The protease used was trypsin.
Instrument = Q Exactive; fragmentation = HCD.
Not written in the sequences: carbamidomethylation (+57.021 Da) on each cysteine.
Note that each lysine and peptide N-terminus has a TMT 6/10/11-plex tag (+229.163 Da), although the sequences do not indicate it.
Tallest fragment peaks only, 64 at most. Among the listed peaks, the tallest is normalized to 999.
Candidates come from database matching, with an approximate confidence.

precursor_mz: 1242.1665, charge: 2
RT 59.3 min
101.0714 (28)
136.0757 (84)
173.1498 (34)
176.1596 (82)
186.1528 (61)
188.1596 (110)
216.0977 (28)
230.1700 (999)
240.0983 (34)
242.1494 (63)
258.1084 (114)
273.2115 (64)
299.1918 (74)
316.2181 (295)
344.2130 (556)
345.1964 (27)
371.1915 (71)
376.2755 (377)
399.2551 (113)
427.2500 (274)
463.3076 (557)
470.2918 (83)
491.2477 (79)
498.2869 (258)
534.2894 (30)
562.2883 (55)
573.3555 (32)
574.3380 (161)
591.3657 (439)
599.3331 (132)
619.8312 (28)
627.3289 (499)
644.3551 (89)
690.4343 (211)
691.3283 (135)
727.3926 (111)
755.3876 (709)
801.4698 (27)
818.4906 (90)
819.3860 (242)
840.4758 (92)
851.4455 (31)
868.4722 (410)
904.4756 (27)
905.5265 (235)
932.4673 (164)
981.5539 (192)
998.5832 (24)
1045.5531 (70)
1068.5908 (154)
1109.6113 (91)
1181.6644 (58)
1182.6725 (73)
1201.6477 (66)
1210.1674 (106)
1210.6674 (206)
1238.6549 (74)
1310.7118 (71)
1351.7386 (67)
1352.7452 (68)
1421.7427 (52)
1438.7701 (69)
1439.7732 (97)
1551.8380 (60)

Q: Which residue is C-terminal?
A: Lysine, i.e. K.

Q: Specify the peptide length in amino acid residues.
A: Residues: 17.

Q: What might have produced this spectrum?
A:
1. NM(ox)AEQIIQEIYSQVQSK [99%]

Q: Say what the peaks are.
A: 376.2755 (y1); 463.3076 (y2); 591.3657 (y3); 690.4343 (y4); 818.4906 (y5); 905.5265 (y6); 1068.5908 (y7); 1181.6644 (y8); 1310.7118 (y9); 1438.7701 (y10); 344.2130 (b1); 491.2477 (b2); 562.2883 (b3); 691.3283 (b4); 819.3860 (b5); 932.4673 (b6); 1045.5531 (b7); 573.3555 (y3-H2O); 574.3380 (y3-NH3); 801.4698 (y5-NH3); 1421.7427 (y10-NH3); 427.2500 (b2-CH4SO); 498.2869 (b3-CH4SO); 627.3289 (b4-CH4SO); 755.3876 (b5-CH4SO); 868.4722 (b6-CH4SO); 981.5539 (b7-CH4SO); 1109.6113 (b8-CH4SO); 1238.6549 (b9-CH4SO); 1351.7386 (b10-CH4SO); 316.2181 (a1); 534.2894 (a3); 904.4756 (a6); 1210.1674 (p-CH4SO^2); 216.0977 (internal-SQ); 240.0983 (internal-EQ-H2O); 242.1494 (internal-QI); 258.1084 (internal-EQ); 371.1915 (internal-EQI); 101.0714 (imm. Q); 136.0757 (imm. Y); 230.1700 (whole tag); 1182.6725 (y8+i); 1210.6674 (p-CH4SO^2+i); 1352.7452 (b10-CH4SO+i); 1439.7732 (y10+i)

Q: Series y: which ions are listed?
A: y1, y2, y3, y4, y5, y6, y7, y8, y9 and y10.

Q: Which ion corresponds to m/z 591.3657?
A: The peak at m/z 591.3657 is the ion y3, which here means the last 3 residues (QSK), charge 1+.

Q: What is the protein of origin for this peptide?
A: Transketolase (Tkt, P40142), residues 265 to 281.

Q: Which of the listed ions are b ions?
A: b1, b2, b3, b4, b5, b6 and b7.